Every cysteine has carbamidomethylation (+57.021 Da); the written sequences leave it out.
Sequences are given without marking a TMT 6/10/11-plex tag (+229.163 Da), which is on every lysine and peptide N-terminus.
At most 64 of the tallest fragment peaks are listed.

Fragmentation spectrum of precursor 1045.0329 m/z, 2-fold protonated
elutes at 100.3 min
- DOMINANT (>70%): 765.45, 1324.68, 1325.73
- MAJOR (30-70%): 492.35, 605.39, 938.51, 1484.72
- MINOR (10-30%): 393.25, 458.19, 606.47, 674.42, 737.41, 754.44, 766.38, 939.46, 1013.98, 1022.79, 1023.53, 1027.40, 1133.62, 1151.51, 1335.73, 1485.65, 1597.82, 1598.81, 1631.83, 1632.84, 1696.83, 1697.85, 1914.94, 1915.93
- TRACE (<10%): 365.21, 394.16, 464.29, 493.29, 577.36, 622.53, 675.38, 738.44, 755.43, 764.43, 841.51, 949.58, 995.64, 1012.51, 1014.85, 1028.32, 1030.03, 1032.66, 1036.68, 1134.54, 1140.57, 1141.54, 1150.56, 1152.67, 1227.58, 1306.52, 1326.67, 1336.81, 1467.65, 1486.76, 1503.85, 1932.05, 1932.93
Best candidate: YVLCPSTTPSPAQPADR, 0.99
Molecular formula: C88[13C]4H146N23[15N]O29S
Calculated monoisotopic mass: 2088.0513 Da
Bonds covered: 12 of 16
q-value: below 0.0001
Protein match: Tyrosine-protein kinase receptor UFO (AXL, P30530)
Position in protein: 866-882
Taxon: Homo sapiens
Identified fragments: y4 = 458.19, y7 = 754.44, y8 = 841.51, y9 = 938.51, y11 = 1140.57, y12 = 1227.58, y13 = 1324.68, y14 = 1484.72, y15 = 1597.82, y16 = 1696.83, b1 = 393.25, b2 = 492.35, b3 = 605.39, b4 = 765.45, b6 = 949.58, b8 = 1151.51, b10 = 1335.73, b12 = 1503.85, b13 = 1631.83, b16 = 1914.94, y14-NH3 = 1467.65, b7-H2O = 1032.66, b8-H2O = 1133.62, a1 = 365.21, a2 = 464.29, a3 = 577.36, a4 or y7-NH3 = 737.41, b1 13C = 394.16, b2 13C = 493.29, b3 13C = 606.47, y7 13C = 755.43, b4 13C = 766.38, y9 13C = 939.46, b8-H2O 13C = 1134.54, y11 13C = 1141.54, b8 13C = 1152.67, y13 13C = 1325.73, b10 13C = 1336.81, y14 13C = 1485.65, y15 13C = 1598.81, b13 13C = 1632.84, y16 13C = 1697.85, b16 13C = 1915.93

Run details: Species: Homo sapiens. Proteins were proteolysed with trypsin. For these measurements the instrument was Orbitrap Fusion and fragmentation was done by CID. Low-resolution MS/MS; allow 0.5 m/z on fragment masses.